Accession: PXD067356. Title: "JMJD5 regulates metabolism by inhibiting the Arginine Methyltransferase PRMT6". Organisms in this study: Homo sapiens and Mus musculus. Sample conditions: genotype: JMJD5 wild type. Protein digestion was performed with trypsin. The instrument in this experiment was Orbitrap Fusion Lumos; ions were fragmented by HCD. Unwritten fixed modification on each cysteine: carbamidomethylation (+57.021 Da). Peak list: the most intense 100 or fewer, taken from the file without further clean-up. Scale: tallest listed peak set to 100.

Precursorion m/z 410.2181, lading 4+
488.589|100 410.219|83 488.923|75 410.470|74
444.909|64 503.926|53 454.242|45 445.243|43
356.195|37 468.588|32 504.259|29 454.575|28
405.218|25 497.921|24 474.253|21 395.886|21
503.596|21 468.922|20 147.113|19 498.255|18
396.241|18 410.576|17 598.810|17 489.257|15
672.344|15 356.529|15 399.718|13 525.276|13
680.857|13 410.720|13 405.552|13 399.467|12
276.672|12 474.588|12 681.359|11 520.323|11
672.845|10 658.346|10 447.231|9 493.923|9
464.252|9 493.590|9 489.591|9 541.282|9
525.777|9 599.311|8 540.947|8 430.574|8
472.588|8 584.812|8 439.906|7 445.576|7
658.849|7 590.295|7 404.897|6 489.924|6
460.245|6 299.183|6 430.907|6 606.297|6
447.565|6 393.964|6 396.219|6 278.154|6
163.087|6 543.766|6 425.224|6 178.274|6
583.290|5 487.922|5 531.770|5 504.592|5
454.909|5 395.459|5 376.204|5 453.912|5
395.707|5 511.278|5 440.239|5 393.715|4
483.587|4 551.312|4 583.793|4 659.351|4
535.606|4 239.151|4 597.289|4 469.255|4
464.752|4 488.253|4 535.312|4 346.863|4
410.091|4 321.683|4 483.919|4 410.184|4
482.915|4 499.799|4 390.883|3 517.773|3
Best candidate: [+43.0058]-VRPRPTCRFFMK (prob. 65%)
Measured neutral mass: 1636.843 Da
Matched peaks: 147.113 = y(1), 276.672 = b(4)++, 278.154 = y(2), 299.183 = b(2), 356.195 = b(8)+++, 356.529 = b(8)+++ isotope, 405.218 = b(9)+++, 405.552 = b(9)+++ isotope, 410.219 = prec++++, 410.470 = prec++++ isotope, 410.720 = prec++++ 2nd isotope, 425.224 = y(3), 447.231 = y(10)+++, 447.565 = y(10)+++ isotope, 454.242 = b(10)+++, 454.575 = b(10)+++ isotope, 454.909 = b(10)+++ 2nd isotope, 497.921 = b(11)+++, 498.255 = b(11)+++ isotope, 525.276 = b(8)-NH3++, 525.777 = b(8)-NH3++ isotope, 535.312 = b(4)-NH3, 543.766 = y(8)++, 598.810 = b(9)-NH3++, 599.311 = b(9)-NH3++ isotope, 672.344 = b(10)-NH3++, 672.845 = b(10)-NH3++ isotope, 680.857 = b(10)++, 681.359 = b(10)++ isotope